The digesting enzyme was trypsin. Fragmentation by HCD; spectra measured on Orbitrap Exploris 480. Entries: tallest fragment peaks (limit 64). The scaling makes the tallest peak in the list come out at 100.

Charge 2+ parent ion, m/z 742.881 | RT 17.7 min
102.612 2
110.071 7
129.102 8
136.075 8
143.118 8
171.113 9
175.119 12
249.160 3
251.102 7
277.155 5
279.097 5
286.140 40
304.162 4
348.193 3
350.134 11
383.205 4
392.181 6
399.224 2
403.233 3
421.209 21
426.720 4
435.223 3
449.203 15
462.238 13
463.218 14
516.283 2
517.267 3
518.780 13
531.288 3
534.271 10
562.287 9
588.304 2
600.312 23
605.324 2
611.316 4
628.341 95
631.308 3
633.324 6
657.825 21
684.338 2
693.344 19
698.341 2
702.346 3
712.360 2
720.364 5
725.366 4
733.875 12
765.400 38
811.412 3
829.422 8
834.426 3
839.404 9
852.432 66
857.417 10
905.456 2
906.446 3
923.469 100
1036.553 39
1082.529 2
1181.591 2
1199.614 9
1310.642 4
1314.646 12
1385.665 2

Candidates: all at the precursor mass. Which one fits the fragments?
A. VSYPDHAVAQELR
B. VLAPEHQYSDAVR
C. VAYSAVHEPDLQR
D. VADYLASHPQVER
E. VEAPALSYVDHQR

The answer is D. b and y ion matches: 4 for A, 4 for B, 11 for C, 27 for D and 4 for E.

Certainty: 0.99
Fragment assignments: imm H (110.071) | imm Y (136.075) | a2 (143.118) | b2 (171.113) | y1 (175.119) | internal YL-CO (249.160) | internal DY-CO (251.102) | internal YL (277.155) | internal DY (279.097) | b3 (286.140) | y2 (304.162) | internal YLA (348.193) | internal ADY (350.134) | y6^2 (383.205) | internal DYL (392.181) | y3 (403.233) | a4 (421.209) | y7^2 (426.720) | internal YLAS (435.223) | b4 (449.203) | y8^2 (462.238) | internal ADYL (463.218) | y9^2 (518.780) | y4 (531.288) | b5 (562.287) | y10^2 (600.312) | y5-NH3 (611.316) | y5 (628.341) | b6 (633.324) | y11^2 (657.825) | y12-H2O^2 (684.338) | y12^2 (693.344) | b7-H2O (702.346) | parent-H2O^2 (733.875) | y6 (765.400) | a8 (829.422) | y7-H2O (834.426) | b8-H2O (839.404) | y7 (852.432) | b8 (857.417) | y8-H2O (905.456) | y8-NH3 (906.446) | y8 (923.469) | y9 (1036.553) | b10 (1082.529) | b11 (1181.591) | y10 (1199.614) | b12 (1310.642) | y11 (1314.646)